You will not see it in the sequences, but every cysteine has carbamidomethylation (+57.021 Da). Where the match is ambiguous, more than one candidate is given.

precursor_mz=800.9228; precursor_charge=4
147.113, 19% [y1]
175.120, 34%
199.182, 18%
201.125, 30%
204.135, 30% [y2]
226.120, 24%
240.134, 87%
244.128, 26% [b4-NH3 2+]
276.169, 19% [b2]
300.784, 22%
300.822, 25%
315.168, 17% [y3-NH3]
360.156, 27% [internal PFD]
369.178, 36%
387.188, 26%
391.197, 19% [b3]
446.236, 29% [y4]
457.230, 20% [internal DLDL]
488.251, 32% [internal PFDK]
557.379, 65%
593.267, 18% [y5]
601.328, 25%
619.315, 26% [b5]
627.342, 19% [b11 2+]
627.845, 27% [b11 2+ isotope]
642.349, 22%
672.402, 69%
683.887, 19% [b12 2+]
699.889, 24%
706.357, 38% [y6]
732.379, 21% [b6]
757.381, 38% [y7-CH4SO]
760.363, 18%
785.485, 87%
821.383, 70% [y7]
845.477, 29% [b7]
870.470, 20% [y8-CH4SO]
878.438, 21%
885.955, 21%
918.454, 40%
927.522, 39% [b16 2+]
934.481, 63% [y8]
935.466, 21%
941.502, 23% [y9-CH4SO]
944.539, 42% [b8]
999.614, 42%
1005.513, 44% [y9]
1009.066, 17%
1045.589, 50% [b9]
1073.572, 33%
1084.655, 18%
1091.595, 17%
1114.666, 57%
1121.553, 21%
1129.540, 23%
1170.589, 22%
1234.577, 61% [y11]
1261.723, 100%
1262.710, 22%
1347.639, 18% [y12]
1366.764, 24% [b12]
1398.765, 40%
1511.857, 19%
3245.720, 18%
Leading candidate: KFDLDLLVTHALPFDKINDAIDLM[+15.9949]NQGK (confidence 0.99)
Modifications: oxidation on M24; Mass error: +1.0 ppm; Intensity explained: 44%; Bonds covered: 19 of 27; Residues the ladder does not order: K1-F2, L4-D5, H10-A11, P13-K16, N18-D19, N25-Q26

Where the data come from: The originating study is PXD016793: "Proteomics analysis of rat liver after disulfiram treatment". Species of origin: Rattus norvegicus. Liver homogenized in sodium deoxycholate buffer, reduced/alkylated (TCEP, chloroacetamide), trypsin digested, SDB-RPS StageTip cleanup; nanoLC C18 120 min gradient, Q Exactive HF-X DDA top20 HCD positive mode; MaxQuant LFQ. Recorded for this sample: strain: Sprague-Dawley; material: liver; treatment: none (standard diet alone); dose: 0 mg/kg body weight; medium: standard diet; time: 12 weeks. Proteins were digested with trypsin. The fragments were produced by HCD.